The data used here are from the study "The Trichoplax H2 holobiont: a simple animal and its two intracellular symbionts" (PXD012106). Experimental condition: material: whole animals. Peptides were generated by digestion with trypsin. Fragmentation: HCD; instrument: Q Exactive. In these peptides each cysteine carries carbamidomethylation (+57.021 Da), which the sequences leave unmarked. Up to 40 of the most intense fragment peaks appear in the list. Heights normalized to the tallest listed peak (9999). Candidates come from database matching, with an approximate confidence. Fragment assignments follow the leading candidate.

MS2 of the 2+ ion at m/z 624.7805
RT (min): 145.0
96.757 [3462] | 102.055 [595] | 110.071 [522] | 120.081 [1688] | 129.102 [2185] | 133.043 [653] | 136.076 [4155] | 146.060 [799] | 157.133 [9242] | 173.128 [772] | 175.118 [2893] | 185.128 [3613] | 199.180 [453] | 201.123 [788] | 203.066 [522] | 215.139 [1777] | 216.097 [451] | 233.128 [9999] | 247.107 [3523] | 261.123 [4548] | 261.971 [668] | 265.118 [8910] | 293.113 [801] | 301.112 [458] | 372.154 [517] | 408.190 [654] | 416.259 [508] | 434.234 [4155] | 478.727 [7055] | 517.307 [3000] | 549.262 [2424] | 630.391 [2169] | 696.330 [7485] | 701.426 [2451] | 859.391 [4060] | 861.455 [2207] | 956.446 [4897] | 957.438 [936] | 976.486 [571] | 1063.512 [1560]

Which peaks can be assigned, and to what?
175.118	y1
434.234	y4
549.262	y5
696.330	y6
859.391	y7
956.446	y8
478.727	y8++
293.113	b2
372.154	b3-H2O
102.055	a1
265.118	a2
203.066	internal DS
233.128	internal YP-CO
261.123	internal YP
408.190	internal PYF
120.081	imm. F
136.076	imm. Y

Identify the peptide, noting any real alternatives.
#1 EYPYFDSATR (99%)
Likely interfering peptide: ALSDCALTIQR, charge 2, m/z 624.33; its peaks: b2 185.128, y3 416.259, y4 517.307, y5 630.391, y6 701.426, y7 861.455, y8 976.486, y9 1063.512